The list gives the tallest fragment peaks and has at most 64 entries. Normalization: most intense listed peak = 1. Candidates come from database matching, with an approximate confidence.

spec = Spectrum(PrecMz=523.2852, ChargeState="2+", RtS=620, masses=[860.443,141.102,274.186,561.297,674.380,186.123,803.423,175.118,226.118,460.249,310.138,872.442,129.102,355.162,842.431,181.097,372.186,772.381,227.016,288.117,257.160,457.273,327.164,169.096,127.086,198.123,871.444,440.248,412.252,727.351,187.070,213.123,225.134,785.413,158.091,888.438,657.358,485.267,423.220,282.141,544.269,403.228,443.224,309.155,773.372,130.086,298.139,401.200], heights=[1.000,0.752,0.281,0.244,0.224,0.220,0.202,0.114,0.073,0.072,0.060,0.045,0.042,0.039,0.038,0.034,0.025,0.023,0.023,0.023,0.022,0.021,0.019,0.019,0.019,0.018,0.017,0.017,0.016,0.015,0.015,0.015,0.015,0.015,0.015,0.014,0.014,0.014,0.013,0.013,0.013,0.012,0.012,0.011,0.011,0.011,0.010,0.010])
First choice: [Carbamidomethyl]-KGEITGEVR (uncertain); alternatively [Carbamidomethyl]-KGELTGEVR (uncertain)
Matched peaks (first sequence):
y1-NH3: 158.09
y1: 175.12
b1: 186.12
int(GE): 187.07
b2-H2O: 225.13
b2-NH3: 226.12
y2-NH3: 257.16
y2: 274.19
int(TGE): 288.12
b3-NH3: 355.16
b3: 372.19
int(GEIT): 401.20
y3: 403.23
y4-NH3: 443.22
a4: 457.27
y4: 460.25
b4: 485.27
y5-NH3: 544.27
y5: 561.30
y6-NH3: 657.36
y6: 674.38
b7: 772.38
y7-H2O: 785.41
y7: 803.42
y8-H2O: 842.43
y8: 860.44
b8: 871.44

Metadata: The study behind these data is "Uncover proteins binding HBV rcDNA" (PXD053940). The biological source of the sample is Homo sapiens. Digest: trypsin. Spectra from Orbitrap Exploris 480, fragmentation method HCD.